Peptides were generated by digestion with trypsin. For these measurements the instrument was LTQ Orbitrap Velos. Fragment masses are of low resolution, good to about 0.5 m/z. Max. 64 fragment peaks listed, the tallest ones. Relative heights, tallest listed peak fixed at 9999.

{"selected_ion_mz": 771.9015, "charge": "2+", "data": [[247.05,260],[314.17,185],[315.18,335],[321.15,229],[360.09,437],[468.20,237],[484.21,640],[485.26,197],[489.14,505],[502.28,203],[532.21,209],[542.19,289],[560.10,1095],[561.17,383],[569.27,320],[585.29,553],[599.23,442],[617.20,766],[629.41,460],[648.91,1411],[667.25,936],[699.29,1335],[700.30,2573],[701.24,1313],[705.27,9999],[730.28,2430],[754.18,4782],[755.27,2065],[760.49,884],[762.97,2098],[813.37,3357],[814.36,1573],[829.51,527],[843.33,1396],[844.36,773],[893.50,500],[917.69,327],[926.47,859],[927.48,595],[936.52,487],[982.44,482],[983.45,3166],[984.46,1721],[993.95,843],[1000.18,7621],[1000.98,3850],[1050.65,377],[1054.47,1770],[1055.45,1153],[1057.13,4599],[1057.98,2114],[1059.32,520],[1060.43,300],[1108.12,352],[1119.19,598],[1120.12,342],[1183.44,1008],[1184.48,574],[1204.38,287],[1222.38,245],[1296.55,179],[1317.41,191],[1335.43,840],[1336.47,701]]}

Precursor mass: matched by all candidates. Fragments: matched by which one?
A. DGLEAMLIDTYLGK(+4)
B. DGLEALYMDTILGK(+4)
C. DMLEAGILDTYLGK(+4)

C, namely DMLEAGILDTYLGK(+4).

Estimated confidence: very strong
Peak annotations: {"b2": 247.05, "y3": 321.15, "b3": 360.09, "y4": 484.21, "y4 13C": 485.26, "b4": 489.14, "a5": 532.21, "b5-H2O": 542.19, "b5": 560.10, "b5 13C": 561.17, "y5": 585.29, "b6-H2O": 599.23, "b6": 617.20, "y12++": 648.91, "y6": 700.30, "y6 13C": 701.24, "y13-H2O++": 705.27, "b7": 730.28, "p-H2O++": 762.97, "y7": 813.37, "y7 13C": 814.36, "b8": 843.33, "b8 13C": 844.36, "y8": 926.47, "y8 13C": 927.48, "y9": 983.45, "y9 13C": 984.46, "y10": 1054.47, "y10 13C": 1055.45, "b10": 1059.32, "b10 13C": 1060.43, "y11": 1183.44, "y11 13C": 1184.48, "b11-H2O": 1204.38, "b11": 1222.38, "y12": 1296.55, "b12": 1335.43, "b12 13C": 1336.47}